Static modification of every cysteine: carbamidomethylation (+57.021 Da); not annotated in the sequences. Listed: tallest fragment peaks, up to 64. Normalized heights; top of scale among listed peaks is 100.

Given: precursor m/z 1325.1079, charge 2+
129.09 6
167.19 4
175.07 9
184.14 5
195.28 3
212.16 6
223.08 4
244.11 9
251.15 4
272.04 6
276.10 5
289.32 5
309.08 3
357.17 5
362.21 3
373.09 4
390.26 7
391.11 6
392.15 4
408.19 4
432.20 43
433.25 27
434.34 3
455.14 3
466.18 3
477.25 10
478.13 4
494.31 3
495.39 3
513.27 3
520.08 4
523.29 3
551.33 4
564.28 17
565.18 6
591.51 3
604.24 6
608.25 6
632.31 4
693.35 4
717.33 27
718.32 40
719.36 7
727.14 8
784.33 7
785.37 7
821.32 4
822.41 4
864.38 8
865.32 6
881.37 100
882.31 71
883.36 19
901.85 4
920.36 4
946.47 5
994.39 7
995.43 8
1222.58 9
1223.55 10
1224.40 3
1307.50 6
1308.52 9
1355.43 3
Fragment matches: 175.07 [y1+], 272.04 [y2-NH3+], 276.10 [b2+], 390.26 [y3+], 391.11 [b3+], 477.25 [y4+], 478.13 [y4+ isotope], 564.28 [y5+], 565.18 [y5+ isotope], 604.24 [a5+], 632.31 [b5+], 719.36 [b6+], 727.14 [y6+], 784.33 [y7+], 864.38 [y8-NH3+], 881.37 [y8+], 882.31 [y8+ isotope], 920.36 [b8+], 994.39 [y9+], 1222.58 [y12+]
First choice: M(ox)KDQLSNSQTFMGGNIPGYSSTNR - firm
Chemical formula: C109H173N33O40S2 | Theoretical neutral mass: 2648.1959 Da | Error: +2.0 ppm

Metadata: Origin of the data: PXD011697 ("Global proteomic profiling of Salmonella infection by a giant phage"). The sample was taken from Salmonella phage SPN3US. The sample: material: cells; medium: M9CA medium with glucose. For digestion, trypsin was used. Instrument used: Orbitrap Fusion Lumos. The fragment scans are low resolution (about ±0.5 m/z).